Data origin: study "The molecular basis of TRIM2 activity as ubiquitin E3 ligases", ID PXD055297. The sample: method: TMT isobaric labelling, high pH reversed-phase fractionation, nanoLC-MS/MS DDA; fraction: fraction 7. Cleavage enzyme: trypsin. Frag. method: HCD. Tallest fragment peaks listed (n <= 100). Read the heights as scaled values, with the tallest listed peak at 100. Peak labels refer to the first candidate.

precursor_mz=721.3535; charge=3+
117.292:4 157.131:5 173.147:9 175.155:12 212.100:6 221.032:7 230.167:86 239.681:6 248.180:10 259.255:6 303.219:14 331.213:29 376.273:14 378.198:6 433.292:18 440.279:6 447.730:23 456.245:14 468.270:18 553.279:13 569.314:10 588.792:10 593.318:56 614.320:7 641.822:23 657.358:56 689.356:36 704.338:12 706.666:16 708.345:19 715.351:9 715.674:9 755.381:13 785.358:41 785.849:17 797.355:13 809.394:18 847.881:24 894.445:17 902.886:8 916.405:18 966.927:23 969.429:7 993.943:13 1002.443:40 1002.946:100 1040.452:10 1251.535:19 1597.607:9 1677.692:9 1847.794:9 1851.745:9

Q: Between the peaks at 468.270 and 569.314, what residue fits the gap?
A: The interval measures 101.044 and matches threonine (T), residue mass 101.048.

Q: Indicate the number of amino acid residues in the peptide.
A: 15 residues.

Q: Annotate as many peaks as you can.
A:
230.167,tag ion
593.318,y3
785.358,b12^2+
331.213,b1
847.881,y13^2+
447.730,b6-NH3^2+
708.345,y4
1251.535,y9
433.292,y2
468.270,b2
916.405,y14^2+
809.394,y5
894.445,b6-NH3
456.245,b6^2+
376.273,y1
303.219,a1
553.279,b8-NH3^2+
755.381,b5
797.355,y12^2+
704.338,y10^2+
1040.452,y7
569.314,b3
588.792,b9-NH3^2+
715.674,prec-NH3^3+
715.351,prec-H2O^3+
969.429,y6
440.279,a2
212.100,PN internal
378.198,b5^2+

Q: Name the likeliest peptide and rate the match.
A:
* (tmt)-THTGERPNAC(cam)TDC(cam)GK(tmt) (0.99)